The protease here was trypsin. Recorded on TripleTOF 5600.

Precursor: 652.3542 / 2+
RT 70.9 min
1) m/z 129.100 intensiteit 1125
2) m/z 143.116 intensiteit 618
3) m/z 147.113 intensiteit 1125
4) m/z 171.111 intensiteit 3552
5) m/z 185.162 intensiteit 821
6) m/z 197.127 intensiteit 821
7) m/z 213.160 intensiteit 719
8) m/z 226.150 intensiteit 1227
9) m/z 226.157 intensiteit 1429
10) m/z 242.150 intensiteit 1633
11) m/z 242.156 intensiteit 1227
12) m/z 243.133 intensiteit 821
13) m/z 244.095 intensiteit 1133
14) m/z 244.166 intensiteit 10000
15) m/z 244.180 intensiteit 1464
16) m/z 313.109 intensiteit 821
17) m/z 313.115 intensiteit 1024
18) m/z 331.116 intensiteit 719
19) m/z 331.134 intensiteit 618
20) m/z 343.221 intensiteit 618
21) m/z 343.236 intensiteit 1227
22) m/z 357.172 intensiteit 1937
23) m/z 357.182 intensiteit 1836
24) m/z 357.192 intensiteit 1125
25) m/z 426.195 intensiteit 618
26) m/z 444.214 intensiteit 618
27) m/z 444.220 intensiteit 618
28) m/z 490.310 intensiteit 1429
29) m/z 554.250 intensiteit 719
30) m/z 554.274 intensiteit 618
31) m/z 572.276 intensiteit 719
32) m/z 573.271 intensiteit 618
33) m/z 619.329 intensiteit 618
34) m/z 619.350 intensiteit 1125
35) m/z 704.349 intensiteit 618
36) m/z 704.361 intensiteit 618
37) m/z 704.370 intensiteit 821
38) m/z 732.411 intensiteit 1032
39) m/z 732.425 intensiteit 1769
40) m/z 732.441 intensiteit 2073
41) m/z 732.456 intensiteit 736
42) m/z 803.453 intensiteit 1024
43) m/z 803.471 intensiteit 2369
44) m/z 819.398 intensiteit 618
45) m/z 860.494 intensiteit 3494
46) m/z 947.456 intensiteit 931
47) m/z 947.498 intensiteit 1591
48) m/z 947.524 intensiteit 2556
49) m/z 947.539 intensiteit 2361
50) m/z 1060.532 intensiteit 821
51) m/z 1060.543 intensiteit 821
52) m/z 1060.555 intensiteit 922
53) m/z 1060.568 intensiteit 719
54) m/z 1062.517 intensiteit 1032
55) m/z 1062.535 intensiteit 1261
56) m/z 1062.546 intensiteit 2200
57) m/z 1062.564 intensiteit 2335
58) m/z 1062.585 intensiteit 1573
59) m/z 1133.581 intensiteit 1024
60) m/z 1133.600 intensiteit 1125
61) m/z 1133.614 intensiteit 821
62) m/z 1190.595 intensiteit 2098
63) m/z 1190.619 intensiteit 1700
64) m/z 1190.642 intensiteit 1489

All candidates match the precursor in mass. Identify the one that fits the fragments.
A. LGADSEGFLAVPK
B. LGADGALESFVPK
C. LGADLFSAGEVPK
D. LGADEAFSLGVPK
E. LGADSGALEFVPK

LGADSGALEFVPK (E). Matched b and y ions stand at 13 for A, 12 for B, 12 for C, 11 for D and 18 for E.

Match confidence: 99%
Ion assignments: 143.116 a2, 147.113 y1, 171.111 b2, 197.127 internal VP, 226.157 y2-H2O, 242.150 b3, 243.133 internal LE, 244.095 internal GAD, 244.166 y2, 343.236 y3, 357.172 b4, 426.195 b5-H2O, 444.214 b5, 490.310 y4, 554.250 b7-H2O, 572.276 b7, 619.350 y5, 732.425 y6, 803.471 y7, 860.494 y8, 947.524 y9, 1060.532 b11, 1062.546 y10, 1133.581 y11, 1190.595 y12